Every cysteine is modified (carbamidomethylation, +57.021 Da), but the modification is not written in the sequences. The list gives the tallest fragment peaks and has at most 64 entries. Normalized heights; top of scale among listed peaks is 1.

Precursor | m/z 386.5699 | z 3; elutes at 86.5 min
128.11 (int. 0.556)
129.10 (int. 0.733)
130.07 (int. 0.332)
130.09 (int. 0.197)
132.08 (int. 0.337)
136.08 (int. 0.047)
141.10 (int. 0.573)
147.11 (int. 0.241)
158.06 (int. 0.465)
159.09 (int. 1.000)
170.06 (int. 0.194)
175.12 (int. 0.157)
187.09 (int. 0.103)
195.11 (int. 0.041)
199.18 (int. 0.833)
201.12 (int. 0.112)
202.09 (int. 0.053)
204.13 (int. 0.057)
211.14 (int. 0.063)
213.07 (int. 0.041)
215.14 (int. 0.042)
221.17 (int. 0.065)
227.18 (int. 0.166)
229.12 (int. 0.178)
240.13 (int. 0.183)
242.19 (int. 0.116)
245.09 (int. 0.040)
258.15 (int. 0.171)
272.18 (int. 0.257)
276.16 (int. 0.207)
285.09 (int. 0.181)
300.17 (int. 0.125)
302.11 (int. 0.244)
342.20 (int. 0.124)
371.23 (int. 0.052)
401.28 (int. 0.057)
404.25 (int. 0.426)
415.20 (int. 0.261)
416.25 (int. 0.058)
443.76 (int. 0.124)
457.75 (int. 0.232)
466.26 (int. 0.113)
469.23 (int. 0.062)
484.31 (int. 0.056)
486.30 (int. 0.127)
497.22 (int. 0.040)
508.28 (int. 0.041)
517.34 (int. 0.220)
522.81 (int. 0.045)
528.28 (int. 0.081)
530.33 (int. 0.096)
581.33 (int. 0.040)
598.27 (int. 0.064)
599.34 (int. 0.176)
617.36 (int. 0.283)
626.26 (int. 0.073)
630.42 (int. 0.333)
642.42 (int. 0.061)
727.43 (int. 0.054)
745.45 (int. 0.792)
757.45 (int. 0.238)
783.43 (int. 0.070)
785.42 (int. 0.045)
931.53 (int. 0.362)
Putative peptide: IIWDLIKEK (high)
Modified residues: none | Formula: C56H92N12O14 | Precursor error: +2.0 ppm | Intensity explained: 60% | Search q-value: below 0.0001 | From protein: Isocitrate dehydrogenase [NADP] (692823, Q2F681) | Order not shown by the fragments: none
Fragment ions: y1-H2O (129.10); y1-NH3 (130.09); y1 (147.11); imm. W (159.09); a2 (199.18); int DL-CO (201.12); b2 (227.18); int DL (229.12); int IK (242.19); y2-H2O (258.15); int IW-CO (272.18); y2 (276.16); int IW (300.17); int WD (302.11); int DLI (342.20); int IKE (371.23); y3 (404.25); int IWD (415.20); y7-NH3++ (457.75); y7++ (466.26); int LIKE (484.31); y4 (517.34); y8++ (522.81); b4 (528.28); y5 (630.42); y6-H2O (727.43); y6 (745.45); y7 (931.53)

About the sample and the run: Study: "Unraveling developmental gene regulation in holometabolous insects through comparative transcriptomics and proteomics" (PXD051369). The biological source of the sample is Bombyx mori. Recorded for this sample: material: whole animal; time: pupa, day 3 post-pupation; stage: pupa. Digestion: trypsin. The measurements used Orbitrap Exploris 480 as the mass spectrometer and HCD for fragmentation.